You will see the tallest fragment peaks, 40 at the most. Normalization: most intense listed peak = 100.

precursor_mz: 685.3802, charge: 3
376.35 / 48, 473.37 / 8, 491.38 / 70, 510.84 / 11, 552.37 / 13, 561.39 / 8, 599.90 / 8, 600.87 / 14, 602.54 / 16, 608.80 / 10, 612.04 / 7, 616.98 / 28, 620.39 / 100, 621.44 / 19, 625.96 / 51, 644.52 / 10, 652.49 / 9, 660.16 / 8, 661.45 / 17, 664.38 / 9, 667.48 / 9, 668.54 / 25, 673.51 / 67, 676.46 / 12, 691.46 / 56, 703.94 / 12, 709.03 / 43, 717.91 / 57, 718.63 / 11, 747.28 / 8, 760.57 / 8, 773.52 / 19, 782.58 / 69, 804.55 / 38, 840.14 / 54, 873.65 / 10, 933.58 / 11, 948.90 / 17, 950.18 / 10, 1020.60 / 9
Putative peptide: K[TMT6plex]C[Carbamidomethyl]LELFTELAEDK[TMT6plex]
Confidence: likely, 65%
Alternative assignments: [TMT6plex]-KC[Carbamidomethyl]LELFTELAEDK[TMT6plex] [unlikely, 35%]
These differ only in where the modification sits.
Organism: Homo sapiens
Ions assigned under the best match: 376.35 [y1] | 473.37 [y2-H2O] | 491.38 [y2] | 510.84 [b6 2+] | 552.37 [b7-H2O 2+] | 561.39 [b7 2+] | 616.98 [b8-H2O 2+] | 620.39 [y3] | 621.44 [y3 iso1] | 625.96 [b8 2+] | 673.51 [b9-H2O 2+ or y4-H2O] | 691.46 [y4] | 709.03 [b10-H2O 2+] | 717.91 [b10 2+] | 760.57 [b4] | 773.52 [b11-H2O 2+] | 782.58 [b11 2+] | 804.55 [y5] | 840.14 [b12 2+] | 873.65 [b5] | 933.58 [y6] | 1020.60 [b6]

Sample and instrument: The specimen is from Homo sapiens. The digestion used trypsin. Fragmentation was carried out by CID, with Orbitrap Fusion Lumos as the instrument. Fragment tolerance: 0.5 m/z.